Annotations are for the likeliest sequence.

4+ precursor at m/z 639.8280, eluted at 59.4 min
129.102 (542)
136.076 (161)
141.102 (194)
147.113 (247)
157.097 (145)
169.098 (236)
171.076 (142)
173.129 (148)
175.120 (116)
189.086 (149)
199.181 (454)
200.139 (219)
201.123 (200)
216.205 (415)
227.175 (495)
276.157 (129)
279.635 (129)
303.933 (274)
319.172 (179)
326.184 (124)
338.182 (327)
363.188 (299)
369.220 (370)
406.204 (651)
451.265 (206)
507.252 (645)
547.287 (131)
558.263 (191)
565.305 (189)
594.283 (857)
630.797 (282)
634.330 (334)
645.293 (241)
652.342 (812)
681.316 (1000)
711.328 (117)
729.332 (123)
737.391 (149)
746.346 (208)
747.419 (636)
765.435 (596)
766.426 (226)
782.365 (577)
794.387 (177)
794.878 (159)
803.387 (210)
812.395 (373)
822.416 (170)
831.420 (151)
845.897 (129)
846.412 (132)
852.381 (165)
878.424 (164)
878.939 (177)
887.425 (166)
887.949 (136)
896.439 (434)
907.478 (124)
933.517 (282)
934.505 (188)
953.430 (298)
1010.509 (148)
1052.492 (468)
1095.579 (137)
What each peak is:
175.120 y1 +R
319.172 y3 +SG
406.204 y4 +S
507.252 y5 +T
594.283 y6 +S
681.316 y7 +S
782.365 y8 +T
812.395 y16++
896.439 y18++ +PA
201.123 b2 +TV
338.182 b3 +H
451.265 b4 +I
565.305 b5 +N
652.342 b6 +S
933.517 b9 +IPA
737.391 b14++
831.420 b16++ +TS
878.424 y9-NH3
803.387 y16-H2O++
887.425 y18-H2O++
634.330 b6-H2O
747.419 b7-H2O
822.416 b16-H2O++
173.129 a2
141.102 internal-PA-CO
169.098 internal-PA
171.076 internal-TS-H2O
189.086 internal-TS
200.139 internal-KA
Rank 1: TVHINSIPAPEKADTSLTSSTSSGR 0.99
Mods: none | Elemental formula: C106H178N32O41 | Calculated mass: 2555.2827 Da | Precursor mass error: +0.1 ppm | Bonds covered: 16 of 24 | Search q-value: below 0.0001 | Protein match: Synaptopodin-2 (Synpo2, Q91YE8) | Position in protein: 232-256 | Precursor neutral mass: 2555.283 Da

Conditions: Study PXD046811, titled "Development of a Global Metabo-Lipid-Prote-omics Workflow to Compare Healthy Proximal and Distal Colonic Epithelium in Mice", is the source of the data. Species: Mus musculus. Recorded for this sample: genotype: wild type; health: healthy. Enzyme used for proteolysis: trypsin. The fragmentation method was HCD, and the measurements were made on Q Exactive HF-X.